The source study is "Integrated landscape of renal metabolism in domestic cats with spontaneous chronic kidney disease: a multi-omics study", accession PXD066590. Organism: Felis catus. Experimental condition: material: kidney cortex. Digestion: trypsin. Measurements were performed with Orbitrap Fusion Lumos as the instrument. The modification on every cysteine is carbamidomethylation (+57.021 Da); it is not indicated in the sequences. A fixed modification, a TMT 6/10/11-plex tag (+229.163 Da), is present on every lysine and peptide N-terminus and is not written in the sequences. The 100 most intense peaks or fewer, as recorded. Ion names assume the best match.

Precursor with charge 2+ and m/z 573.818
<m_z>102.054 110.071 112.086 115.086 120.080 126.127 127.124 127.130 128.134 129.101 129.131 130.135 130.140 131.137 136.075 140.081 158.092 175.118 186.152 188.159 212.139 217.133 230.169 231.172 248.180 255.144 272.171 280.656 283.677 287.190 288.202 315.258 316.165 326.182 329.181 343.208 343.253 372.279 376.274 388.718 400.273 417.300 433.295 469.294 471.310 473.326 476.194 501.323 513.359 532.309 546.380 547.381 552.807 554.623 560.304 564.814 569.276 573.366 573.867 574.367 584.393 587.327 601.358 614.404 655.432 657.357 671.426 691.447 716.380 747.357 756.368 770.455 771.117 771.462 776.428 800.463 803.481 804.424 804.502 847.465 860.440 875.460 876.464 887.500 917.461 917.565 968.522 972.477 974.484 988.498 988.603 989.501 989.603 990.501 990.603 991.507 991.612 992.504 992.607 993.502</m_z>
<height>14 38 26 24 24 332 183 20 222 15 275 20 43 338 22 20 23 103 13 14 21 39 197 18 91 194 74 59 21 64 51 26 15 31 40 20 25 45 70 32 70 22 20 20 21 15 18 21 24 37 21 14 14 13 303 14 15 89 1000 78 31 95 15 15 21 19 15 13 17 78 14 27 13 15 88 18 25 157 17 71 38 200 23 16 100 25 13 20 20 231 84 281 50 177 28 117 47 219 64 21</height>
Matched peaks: 112.086 = imm(R-NH3) | 120.080 = imm(F) | 126.127 = reporter | 127.124 = reporter | 127.130 = reporter | 128.134 = reporter | 129.131 = reporter | 130.135 = reporter | 130.140 = reporter | 131.137 = reporter | 158.092 = y1-NH3 | 175.118 = y1 | 230.169 = tag ion | 231.172 = tag ion 13C | 255.144 = y2-NH3 | 272.171 = y2 | 287.190 = b1 | 316.165 = internal-PFA | 326.182 = y3-NH3 | 343.208 = y3 | 372.279 = a2 | 400.273 = b2 | 476.194 = internal-CPFA | 532.309 = a3 | 560.304 = b3 | 564.814 = precursor-H2O(2+) | 587.327 = y5 | 657.357 = b4 | 747.357 = y6 | 776.428 = a5 | 804.424 = b5 | 847.465 = a6 | 860.440 = y7 | 875.460 = b6 | 876.464 = b6 13C
Proposed peptides: {"GLCPFAPR": 0.99}
Modified residues: only the fixed ones | Calculated monoisotopic mass: 1145.6218 Da | Cleavages seen: 7 of 7 | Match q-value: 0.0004 | Residues the ladder does not order: none